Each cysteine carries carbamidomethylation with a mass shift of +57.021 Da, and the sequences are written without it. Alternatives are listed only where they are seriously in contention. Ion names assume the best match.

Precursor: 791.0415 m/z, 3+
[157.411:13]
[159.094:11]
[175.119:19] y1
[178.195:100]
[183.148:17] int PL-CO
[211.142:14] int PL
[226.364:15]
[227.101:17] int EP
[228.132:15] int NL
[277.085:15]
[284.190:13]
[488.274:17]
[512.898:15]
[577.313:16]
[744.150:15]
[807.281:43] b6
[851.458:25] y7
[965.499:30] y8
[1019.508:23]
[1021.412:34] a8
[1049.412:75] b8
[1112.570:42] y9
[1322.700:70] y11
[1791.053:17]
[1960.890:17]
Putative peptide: RCCESNLEPLFNGYIETLR [0.90]
Chemical formula: C101H159N29O33S2
Monoisotopic mass: 2370.1097 Da
Explained intensity: 58%
Observed mass: 2370.103 Da
Peptide ends: one end was not made by the enzyme
Order not fixed by the main ion series: R1-N6, L7-E8, P9-L10, G13-L18

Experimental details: The sample originates from Homo sapiens. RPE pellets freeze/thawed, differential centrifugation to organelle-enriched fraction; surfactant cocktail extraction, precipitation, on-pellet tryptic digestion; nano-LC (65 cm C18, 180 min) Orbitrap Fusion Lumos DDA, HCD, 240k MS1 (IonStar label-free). Experimental condition: material: retinal pigment epithelium, organelle-enriched fraction; clinical group: no AMD (Minnesota Grading System stage 1). Proteins were subjected to digestion with trypsin. Acquisition was done on Orbitrap Fusion Lumos.